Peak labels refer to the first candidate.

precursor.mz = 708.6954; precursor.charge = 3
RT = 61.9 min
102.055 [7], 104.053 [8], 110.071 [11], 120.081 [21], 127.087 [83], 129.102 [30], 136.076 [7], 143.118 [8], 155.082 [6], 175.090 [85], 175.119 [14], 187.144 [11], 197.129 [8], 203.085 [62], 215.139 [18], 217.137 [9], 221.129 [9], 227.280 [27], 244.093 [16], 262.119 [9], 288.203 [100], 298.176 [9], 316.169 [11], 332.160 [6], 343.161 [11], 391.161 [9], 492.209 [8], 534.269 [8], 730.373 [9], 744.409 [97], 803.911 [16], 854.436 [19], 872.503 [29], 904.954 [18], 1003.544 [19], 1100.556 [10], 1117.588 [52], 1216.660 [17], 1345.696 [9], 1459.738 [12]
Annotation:
* 175.12 = y1
* 288.20 = y2
* 534.27 = y4
* 744.41 = y6
* 872.50 = y7
* 1003.54 = y8
* 1117.59 = y9
* 1216.66 = y10
* 1345.70 = y11
* 1459.74 = y12
* 730.37 = y12^2
* 803.91 = y13^2
* 854.44 = y14^2
* 904.95 = y15^2
* 203.09 = b2
* 316.17 = b3
* 1100.56 = y9-17
* 175.09 = a2
* 187.14 = int. LT-28
* 197.13 = int. LT-18
* 215.14 = int. LT
* 244.09 = int. NE
* 262.12 = int. FN
* 343.16 = int. NEV
* 391.16 = int. FNE
* 492.21 = int. TFNE
* 102.06 = imm E
* 104.05 = imm M
* 120.08 = imm F
Peptide matches:
1. AMLTTFNEVNMKPIMDLR (99%)
PTMs: none
Chemical formula: C92H154N24O27S3
Calculated monoisotopic mass: 2123.0577 Da
Explained intensity: 78%
Cleavages seen: 14 of 17
Precursor neutral mass: 2123.064 Da

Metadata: Protease used: trypsin. Peptide fragmentation: HCD.